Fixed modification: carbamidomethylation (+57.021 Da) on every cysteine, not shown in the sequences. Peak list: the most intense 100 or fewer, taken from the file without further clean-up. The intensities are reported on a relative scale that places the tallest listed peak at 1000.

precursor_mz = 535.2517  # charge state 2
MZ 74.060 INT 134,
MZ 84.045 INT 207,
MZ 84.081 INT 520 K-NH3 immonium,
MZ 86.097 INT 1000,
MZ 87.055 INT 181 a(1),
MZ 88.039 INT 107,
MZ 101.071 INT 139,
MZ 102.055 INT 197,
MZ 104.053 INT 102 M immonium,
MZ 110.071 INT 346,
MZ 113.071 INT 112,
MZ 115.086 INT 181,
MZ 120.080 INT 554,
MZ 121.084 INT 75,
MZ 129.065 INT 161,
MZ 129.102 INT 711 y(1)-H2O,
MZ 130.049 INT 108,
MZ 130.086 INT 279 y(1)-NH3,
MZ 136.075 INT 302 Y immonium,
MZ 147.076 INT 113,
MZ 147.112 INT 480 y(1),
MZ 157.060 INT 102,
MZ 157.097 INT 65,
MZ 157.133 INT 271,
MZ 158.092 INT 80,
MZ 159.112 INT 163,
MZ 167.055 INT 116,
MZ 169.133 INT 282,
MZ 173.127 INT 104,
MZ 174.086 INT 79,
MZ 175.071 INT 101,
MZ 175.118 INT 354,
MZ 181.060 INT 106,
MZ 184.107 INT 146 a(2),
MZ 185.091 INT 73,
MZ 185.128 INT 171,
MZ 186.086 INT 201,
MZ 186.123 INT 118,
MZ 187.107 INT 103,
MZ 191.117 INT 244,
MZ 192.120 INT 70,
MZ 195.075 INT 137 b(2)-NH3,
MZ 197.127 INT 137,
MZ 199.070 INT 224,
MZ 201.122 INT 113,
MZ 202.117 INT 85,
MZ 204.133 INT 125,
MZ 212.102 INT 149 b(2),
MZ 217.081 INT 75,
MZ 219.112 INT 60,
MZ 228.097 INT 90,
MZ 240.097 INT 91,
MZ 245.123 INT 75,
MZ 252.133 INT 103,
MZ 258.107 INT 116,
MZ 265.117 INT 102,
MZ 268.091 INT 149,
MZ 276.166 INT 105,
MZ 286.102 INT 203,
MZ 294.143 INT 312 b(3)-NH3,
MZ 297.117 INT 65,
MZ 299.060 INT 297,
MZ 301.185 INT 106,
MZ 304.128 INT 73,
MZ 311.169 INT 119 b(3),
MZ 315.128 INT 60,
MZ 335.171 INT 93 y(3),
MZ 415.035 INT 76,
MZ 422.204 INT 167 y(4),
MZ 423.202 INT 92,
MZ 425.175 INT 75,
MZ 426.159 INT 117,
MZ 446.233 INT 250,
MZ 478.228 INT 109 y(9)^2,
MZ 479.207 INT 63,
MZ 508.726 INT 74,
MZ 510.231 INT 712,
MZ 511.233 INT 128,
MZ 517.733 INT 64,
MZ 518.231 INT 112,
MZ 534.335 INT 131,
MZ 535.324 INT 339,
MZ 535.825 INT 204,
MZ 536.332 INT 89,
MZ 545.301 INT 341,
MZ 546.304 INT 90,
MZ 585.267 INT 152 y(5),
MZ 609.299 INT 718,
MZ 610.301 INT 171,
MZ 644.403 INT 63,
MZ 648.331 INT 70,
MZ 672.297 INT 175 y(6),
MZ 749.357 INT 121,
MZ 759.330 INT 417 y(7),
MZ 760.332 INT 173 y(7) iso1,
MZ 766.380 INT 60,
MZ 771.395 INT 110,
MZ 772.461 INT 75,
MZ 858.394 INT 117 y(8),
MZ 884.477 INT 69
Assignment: NPVSSYSGMK (99%)
Theoretical neutral mass: 1068.4910 Da; Explained intensity: 27%; Cleavages seen: 8 of 9; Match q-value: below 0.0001; Precursor neutral mass: 1068.489 Da; Stretches of unproven order: G8-M9

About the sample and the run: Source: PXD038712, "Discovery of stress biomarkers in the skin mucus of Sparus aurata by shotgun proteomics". The sample was prepared from Sparus aurata. Recorded for this sample: material: skin mucus; treatment: hypoxia. Digestion enzyme: trypsin. Analysis was carried out on Q Exactive.